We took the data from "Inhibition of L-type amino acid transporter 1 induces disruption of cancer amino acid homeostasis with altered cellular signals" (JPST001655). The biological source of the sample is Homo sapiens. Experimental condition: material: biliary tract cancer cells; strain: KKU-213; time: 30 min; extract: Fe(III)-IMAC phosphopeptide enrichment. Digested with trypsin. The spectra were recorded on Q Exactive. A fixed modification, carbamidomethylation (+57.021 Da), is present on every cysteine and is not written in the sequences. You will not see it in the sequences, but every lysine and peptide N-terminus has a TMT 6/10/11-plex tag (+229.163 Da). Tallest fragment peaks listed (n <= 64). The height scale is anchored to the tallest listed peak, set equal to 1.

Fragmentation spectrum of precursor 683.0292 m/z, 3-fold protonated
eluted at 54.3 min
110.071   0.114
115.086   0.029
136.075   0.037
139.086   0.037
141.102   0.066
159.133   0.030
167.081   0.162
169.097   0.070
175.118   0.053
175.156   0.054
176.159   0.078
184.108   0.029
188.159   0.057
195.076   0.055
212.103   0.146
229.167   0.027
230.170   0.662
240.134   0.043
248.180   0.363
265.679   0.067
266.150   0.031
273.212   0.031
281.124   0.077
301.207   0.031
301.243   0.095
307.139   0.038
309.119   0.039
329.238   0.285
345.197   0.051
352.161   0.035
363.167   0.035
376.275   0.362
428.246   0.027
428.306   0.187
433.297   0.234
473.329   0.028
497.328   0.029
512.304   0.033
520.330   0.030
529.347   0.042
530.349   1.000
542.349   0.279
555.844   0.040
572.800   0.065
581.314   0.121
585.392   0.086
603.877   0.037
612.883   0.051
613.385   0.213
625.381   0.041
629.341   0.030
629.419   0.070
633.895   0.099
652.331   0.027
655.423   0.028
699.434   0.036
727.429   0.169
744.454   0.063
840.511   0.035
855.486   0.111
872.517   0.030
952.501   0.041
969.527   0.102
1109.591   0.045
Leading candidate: VVNANQNAS(ph)PNVPGK
P(correct): 99%
Bond coverage: 12 of 14; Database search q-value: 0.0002; From protein: MAX gene-associated protein (MGA, Q8IWI9); Taxon: Homo sapiens; Neutral mass: 2046.066 Da; Residues whose order the peaks leave open: A8-S9, P10-N11
Matched peaks:
110.071   0.114 "none"
115.086   0.029 "none"
136.075   0.037 "none"
139.086   0.037 "none"
141.102   0.066 "none"
159.133   0.030 "none"
167.081   0.162 "none"
169.097   0.070 "none"
175.118   0.053 "none"
175.156   0.054 "none"
176.159   0.078 "none"
184.108   0.029 "int PN-28"
188.159   0.057 "none"
195.076   0.055 "none"
212.103   0.146 "int PN"
229.167   0.027 "none"
230.170   0.662 "whole tag"
240.134   0.043 "none"
248.180   0.363 "none"
265.679   0.067 "y3^2"
266.150   0.031 "none"
273.212   0.031 "none"
281.124   0.077 "none"
301.207   0.031 "none"
301.243   0.095 "a1"
307.139   0.038 "none"
309.119   0.039 "none"
329.238   0.285 "b1"
345.197   0.051 "none"
352.161   0.035 "none"
363.167   0.035 "none"
376.275   0.362 "y1"
428.246   0.027 "none"
428.306   0.187 "b2"
433.297   0.234 "y2"
473.329   0.028 "none"
497.328   0.029 "none"
512.304   0.033 "none"
520.330   0.030 "none"
529.347   0.042 "none"
530.349   1.000 "y3"
542.349   0.279 "b3"
555.844   0.040 "none"
572.800   0.065 "none"
581.314   0.121 "none"
585.392   0.086 "a4"
603.877   0.037 "none"
612.883   0.051 "none"
613.385   0.213 "b4"
625.381   0.041 "none"
629.341   0.030 "none"
629.419   0.070 "y4"
633.895   0.099 "none"
652.331   0.027 "none"
655.423   0.028 "none"
699.434   0.036 "a5"
727.429   0.169 "b5"
744.454   0.063 "none"
840.511   0.035 "y6"
855.486   0.111 "b6"
872.517   0.030 "none"
952.501   0.041 "b7-17"
969.527   0.102 "b7"
1109.591   0.045 "b9-98"